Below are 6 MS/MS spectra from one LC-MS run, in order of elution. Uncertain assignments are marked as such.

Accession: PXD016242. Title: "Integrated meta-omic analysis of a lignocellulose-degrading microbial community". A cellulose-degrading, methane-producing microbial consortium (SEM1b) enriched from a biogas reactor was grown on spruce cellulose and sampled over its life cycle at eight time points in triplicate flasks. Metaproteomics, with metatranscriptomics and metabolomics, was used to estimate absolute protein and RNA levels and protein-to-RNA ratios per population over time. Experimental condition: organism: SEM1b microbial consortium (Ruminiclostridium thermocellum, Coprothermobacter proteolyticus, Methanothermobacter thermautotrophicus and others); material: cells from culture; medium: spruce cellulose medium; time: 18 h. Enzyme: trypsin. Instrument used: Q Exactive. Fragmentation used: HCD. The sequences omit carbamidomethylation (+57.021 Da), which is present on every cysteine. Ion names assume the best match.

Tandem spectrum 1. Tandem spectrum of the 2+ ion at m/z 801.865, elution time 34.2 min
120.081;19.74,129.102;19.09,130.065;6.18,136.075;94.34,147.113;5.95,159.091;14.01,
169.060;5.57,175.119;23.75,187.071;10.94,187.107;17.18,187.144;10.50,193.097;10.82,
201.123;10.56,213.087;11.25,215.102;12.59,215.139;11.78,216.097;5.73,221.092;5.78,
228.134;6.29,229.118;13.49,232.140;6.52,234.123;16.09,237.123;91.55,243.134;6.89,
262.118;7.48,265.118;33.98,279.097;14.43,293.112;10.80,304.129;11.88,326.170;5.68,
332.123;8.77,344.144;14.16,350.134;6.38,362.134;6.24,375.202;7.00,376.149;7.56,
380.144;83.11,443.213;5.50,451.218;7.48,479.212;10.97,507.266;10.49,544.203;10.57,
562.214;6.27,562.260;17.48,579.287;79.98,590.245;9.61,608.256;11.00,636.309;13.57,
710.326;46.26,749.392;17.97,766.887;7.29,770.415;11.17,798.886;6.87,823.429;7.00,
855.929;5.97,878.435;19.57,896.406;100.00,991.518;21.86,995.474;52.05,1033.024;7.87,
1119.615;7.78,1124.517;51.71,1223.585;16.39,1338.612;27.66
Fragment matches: y1 +R = 175.119, y2 +G = 232.140, y5 +PSY = 579.287, y6 +M = 710.326, y7 +W = 896.406, y8 +V = 995.474, y9 +E = 1124.517, y10 +V = 1223.585, y11 +D = 1338.612, b2 +TY = 265.118, b3 +D = 380.144, b4 +V = 479.212, b5 +E = 608.256, y5-NH3 = 562.260, b3-H2O = 362.134, b5-H2O = 590.245, a2 = 237.123, a4 = 451.218, DV-CO internal = 187.107, YG-CO internal = 193.097, VE-CO internal = 201.123, DV internal = 215.102, YG internal = 221.092, VE internal = 229.118, YD internal = 279.097, DVE internal = 344.144, DVEV internal = 443.213, imm. Y = 136.075, imm. W = 159.091
Sequence: TYDVEVWMPSYGR
Confidence in the match: 75%

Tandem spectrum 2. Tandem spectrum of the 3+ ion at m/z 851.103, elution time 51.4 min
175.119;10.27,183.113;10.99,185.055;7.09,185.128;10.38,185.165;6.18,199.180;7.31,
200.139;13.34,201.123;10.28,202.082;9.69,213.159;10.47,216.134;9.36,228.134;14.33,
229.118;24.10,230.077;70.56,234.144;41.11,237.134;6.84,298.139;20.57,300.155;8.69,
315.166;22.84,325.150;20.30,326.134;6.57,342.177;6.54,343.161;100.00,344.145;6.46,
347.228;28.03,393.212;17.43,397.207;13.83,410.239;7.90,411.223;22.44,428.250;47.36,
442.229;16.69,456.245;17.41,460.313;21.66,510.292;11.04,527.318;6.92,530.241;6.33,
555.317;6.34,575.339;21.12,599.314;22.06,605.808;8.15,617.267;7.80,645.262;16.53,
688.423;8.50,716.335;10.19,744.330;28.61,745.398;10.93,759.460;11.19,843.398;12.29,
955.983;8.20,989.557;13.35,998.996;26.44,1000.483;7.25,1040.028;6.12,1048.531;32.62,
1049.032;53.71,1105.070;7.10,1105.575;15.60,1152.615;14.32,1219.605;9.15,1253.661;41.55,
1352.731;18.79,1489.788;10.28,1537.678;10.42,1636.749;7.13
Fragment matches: y2 +SK = 234.144, y3 +L = 347.228, y4 +I = 460.313, y5 +D = 575.339, y6 +I = 688.423, y7 +A = 759.460, y9 +TE = 989.557, y10 +Y = 1152.615, y11 +T = 1253.661, y12 +V = 1352.731, y13 +H = 1489.788, y13(2+) = 745.398, y18(2+) = 998.996, y19(2+) +V = 1048.531, y20(2+) +I = 1105.070, y22(2+) +N(deam)N = 1219.605, b2 +LN(deam) = 229.118, b3 +N = 343.161, b4 +I = 456.245, b5 +V = 555.317, y2-H2O = 216.134, b3-H2O = 325.150, b3-NH3 = 326.134, a2 = 201.123, a3 = 315.166, a4 = 428.250, a5 = 527.318, AI internal = 185.128, IV-CO internal = 185.165, NI-CO internal = 200.139, N(deam)N-CO internal = 202.082, IV internal = 213.159, NI internal = 228.134, N(deam)N internal = 230.077, HV internal = 237.134, AID internal = 300.155, N(deam)NIV internal = 442.229, y19(2+) isotope = 1049.032, y20(2+) isotope = 1105.575
Sequence: LN(deam)NIVSSDFAHVTYTEAIDILSK
Confidence in the match: 50%
Not ruled out: LNN(deam)IVSSDFAHVTYTEAIDILSK (prob. 45%)
The peaks do not settle the modification site.
From protein: Asparagine--tRNA ligase (asnS, A3DBI2)

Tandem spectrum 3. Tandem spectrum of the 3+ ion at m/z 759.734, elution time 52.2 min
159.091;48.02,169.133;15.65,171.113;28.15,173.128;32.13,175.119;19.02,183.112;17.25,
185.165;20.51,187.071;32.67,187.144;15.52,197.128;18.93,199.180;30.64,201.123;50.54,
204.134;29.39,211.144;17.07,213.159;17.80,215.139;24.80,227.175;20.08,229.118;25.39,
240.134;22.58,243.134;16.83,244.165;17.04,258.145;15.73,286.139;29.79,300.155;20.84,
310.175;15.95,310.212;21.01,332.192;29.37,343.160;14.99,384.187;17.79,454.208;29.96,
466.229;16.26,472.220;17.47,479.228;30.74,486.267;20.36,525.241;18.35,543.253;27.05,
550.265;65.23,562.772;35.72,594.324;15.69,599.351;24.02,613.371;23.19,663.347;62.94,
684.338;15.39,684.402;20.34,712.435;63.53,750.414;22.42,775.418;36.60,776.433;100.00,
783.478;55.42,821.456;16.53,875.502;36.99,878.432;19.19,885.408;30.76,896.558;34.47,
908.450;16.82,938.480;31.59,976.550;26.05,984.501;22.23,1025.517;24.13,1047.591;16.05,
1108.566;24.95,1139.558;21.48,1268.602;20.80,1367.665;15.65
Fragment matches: y2 +GK = 204.134, y4 +GA = 332.192, y5 +M(ox) = 479.228, y6 +A = 550.265, y7 +L = 663.347, y8 +I = 776.433, y9 +V = 875.502, y10 +T = 976.550, y11 +A = 1047.591, b2 +EG = 187.071, b3 +V = 286.139, b4 +W = 472.220, b5 +A = 543.253, b9 = 885.408, y6-CH4SO = 486.267, y7-CH4SO = 599.351, y8-CH4SO = 712.435, b4-H2O = 454.208, b5-H2O = 525.241, a3 = 258.145, GGDI internal = 343.160, imm. W = 159.091
Sequence: EGVWAGGDIVTGSATVILAM(ox)GAGK at M+1
Confidence in the match: 90%
Share of listed intensity explained: 44%
Bonds covered: 14 of 23
From protein: Sulfide dehydrogenase subunit alpha (sudA, F4LU48)

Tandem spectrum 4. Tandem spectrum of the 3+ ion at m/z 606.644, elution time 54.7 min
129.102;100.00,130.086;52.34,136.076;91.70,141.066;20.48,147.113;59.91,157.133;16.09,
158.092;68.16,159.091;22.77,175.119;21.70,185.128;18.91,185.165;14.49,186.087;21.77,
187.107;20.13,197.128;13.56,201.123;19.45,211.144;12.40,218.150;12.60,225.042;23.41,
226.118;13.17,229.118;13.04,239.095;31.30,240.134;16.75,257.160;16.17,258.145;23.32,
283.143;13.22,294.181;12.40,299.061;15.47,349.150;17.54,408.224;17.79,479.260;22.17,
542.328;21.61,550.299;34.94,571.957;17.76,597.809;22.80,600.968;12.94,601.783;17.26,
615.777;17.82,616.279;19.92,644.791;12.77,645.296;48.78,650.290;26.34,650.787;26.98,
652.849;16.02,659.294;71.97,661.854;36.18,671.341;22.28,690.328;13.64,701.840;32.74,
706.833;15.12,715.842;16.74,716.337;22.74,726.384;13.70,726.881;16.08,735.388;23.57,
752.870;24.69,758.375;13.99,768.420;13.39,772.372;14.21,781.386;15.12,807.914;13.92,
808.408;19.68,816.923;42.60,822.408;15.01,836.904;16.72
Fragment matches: y1 +K = 147.113, y11(2+) = 661.854, y12(2+) +F = 735.388, y13(2+) +Y = 816.923, b2 +NA = 186.087, b3 +Y = 349.150, y1-H2O = 129.102, y1-NH3 = 130.086, y2-H2O = 257.160, y2-NH3 = 258.145, y11-H2O(2+) = 652.849, y12-H2O(2+) = 726.384, y12-NH3(2+) = 726.881, y13-H2O(2+) = 807.914, y13-NH3(2+) = 808.408, a2 = 158.092, parent-NH3(3+) = 600.968, imm. Y = 136.076
Sequence: NAYFPLFIPESLLQK plus a calcium ion in place of two protons (+37.947 Da), site not determined
Confidence in the match: 40%

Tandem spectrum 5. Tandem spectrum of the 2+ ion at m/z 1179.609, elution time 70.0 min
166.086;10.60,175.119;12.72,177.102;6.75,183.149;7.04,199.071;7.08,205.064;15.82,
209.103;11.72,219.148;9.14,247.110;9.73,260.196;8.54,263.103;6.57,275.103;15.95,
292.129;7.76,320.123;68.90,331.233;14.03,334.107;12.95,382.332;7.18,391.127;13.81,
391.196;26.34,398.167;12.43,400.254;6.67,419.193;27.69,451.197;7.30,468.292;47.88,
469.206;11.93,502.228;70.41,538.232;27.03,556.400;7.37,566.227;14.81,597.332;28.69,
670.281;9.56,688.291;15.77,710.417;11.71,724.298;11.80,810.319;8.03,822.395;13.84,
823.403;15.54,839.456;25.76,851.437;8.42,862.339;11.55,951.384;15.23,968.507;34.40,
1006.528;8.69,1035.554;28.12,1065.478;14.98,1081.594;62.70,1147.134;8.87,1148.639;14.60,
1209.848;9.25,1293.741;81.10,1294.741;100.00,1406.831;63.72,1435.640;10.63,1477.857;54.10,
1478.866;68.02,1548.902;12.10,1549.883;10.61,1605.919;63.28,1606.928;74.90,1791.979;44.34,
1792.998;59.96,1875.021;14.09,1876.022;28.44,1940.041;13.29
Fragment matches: y2 +LK = 260.196, y3 +A = 331.233, y4 +H = 468.292, y5 +E = 597.332, y6 +L = 710.417, y7 +E = 839.456, y8 +E = 968.507, y9 +L = 1081.594, y11 +LV = 1293.741, y12 +I = 1406.831, y13 +A = 1477.857, y14 +A = 1548.902, y15 +G = 1605.919, y17 +GE = 1791.979, b3 +N(deam)GF = 320.123, b4 +V = 419.193, b5 +M(ox) = 566.227, b10 = 951.384, y18-CH4SO = 1875.021, b5-CH4SO = 502.228, b7-CH4SO = 688.291, b9-H2O = 862.339, a3 = 292.129, a4 = 391.196, a5 = 538.232, M(ox)G internal = 205.064, HA internal = 209.103, VM(ox) internal = 247.110, M(ox)GE internal = 334.107, M(ox)GEG internal = 391.127, GFVM(ox) internal = 451.197, y11 isotope = 1294.741, y13 isotope = 1478.866, y15 isotope = 1606.928, y18-CH4SO isotope = 1876.022
Sequence: N(deam)GFVM(ox)GEGAAILVLEELEHALK at M+1
Confidence in the match: 90%
Share of listed intensity explained: 76%
Bonds covered: 16 of 21
From protein: 3-oxoacyl-[acyl-carrier-protein] synthase 2 (Cthe_0932, A3DDY7)

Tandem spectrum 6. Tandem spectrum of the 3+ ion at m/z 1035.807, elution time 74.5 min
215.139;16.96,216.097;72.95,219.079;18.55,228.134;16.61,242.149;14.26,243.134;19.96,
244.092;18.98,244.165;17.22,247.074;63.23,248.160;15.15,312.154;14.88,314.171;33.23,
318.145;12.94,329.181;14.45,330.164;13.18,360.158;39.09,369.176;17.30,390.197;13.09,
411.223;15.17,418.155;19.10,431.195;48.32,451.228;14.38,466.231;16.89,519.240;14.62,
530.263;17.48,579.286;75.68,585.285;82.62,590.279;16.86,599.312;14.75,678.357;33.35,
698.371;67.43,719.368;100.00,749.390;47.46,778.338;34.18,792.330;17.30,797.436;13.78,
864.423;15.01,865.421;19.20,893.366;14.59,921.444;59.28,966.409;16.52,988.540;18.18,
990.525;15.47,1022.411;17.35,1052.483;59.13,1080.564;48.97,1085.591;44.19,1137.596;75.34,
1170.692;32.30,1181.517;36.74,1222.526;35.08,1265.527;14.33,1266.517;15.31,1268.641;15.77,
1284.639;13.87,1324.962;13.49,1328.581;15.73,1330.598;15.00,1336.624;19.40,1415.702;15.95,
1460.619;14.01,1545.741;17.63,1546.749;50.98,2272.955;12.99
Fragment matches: y3 +QDK = 390.197, y4 +E = 519.240, y5 +A = 590.279, y7 +GM = 778.338, y8 +D = 893.366, y9 +E = 1022.411, y11 +SI = 1222.526, y14 +PII = 1545.741, b2 +DM = 247.074, b3 +L = 360.158, b4 +A = 431.195, b5 +V = 530.263, b10 = 1181.517, a2 = 219.079, SIE-H2O internal = 312.154, MVS internal = 318.145, SIE internal = 330.164, y14 isotope = 1546.749
Sequence: DMLAVYEEMVSQYPIISIEDGMAEQDK at M+1
Confidence in the match: 90%
Not ruled out: DMLAVYEEMVSQ(deam)YPIISIEDGMAEQDK (prob. 10%)
A deamidated peptide is hard to tell from a heavier isotope of the unmodified one.
Share of listed intensity explained: 26%
Bonds covered: 13 of 26
From protein: Enolase (eno, B5Y9E0)